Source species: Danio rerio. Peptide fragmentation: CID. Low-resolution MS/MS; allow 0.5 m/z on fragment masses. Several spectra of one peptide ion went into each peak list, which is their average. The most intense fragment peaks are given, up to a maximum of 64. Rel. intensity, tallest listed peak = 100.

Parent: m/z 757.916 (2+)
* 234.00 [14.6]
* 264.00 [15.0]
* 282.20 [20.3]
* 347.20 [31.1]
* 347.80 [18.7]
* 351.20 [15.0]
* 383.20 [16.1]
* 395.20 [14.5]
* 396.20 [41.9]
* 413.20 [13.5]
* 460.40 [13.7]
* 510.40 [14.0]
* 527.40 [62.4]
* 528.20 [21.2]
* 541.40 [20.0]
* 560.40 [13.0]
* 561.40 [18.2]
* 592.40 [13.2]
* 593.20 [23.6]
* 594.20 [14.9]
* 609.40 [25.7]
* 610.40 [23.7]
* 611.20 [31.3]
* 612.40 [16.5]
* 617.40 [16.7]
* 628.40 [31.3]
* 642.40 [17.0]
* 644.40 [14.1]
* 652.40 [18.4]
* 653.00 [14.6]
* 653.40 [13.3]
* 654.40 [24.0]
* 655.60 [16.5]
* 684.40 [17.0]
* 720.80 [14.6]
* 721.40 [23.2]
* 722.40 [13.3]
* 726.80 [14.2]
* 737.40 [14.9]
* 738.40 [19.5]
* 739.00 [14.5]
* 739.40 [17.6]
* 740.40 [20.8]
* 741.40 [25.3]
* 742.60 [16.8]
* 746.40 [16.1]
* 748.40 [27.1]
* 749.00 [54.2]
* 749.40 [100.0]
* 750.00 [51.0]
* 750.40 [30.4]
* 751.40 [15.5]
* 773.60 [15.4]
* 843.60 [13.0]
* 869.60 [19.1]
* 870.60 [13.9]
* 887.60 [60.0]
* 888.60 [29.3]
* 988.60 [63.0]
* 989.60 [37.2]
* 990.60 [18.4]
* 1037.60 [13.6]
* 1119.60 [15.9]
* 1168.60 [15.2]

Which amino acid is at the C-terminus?
It is lysine (K).

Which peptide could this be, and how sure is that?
{"Q(pyro)VANMTKPTTIISK": "99%"}

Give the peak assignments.
749.40 = precursor-H2O²⁺ | 988.60 = y9 | 527.40 = b5 | 887.60 = y8 | 396.20 = b4 | 989.60 = y9 13C | 611.20 = b6-NH3 | 628.40 = b6 | 347.20 = y3 | 888.60 = y8 13C | 282.20 = b3 | 738.40 = b7-H2O | 869.60 = y8-H2O | 561.40 = y5 | 617.40 = y11²⁺ | 1119.60 = y10 | 1168.60 = b11 | 653.00 = y12²⁺ | 460.40 = y4 | 1037.60 = b10-H2O | 560.40 = y10²⁺